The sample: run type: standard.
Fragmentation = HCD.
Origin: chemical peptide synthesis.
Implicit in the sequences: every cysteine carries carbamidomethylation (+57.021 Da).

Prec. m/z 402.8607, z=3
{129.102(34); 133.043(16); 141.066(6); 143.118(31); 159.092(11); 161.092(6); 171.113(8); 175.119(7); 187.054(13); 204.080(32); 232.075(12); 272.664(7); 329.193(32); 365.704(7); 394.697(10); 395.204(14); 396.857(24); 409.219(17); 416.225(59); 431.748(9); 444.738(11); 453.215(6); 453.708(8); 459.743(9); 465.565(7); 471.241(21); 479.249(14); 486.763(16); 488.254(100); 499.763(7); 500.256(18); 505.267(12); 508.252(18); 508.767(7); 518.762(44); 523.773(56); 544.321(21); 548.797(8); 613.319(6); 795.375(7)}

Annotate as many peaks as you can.
175.119 is y1 +R; 329.193 is y3 +PG; 416.225 is y4 +S; 544.321 is y5 +K; 272.664 is y5^2; 365.704 is y6^2 +W; 409.219 is y7^2 +S; 459.743 is y8^2 +T; 488.254 is y9^2 +G; 523.773 is y10^2 +A; 232.075 is b2 +CA; 479.249 is y9-H2O^2; 133.043 is a1; 204.080 is a2; 396.857 is parent-H2O^3; 159.092 is imm. W

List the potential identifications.
CAGTSWKSPGR
Confidence: firm, 99%

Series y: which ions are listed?
y1, y3, y4, y5, y6, y7, y8, y9 and y10.

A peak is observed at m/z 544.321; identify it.
m/z 544.321 is assigned as y5, that is, the last 5 residues (KSPGR), charge 1+.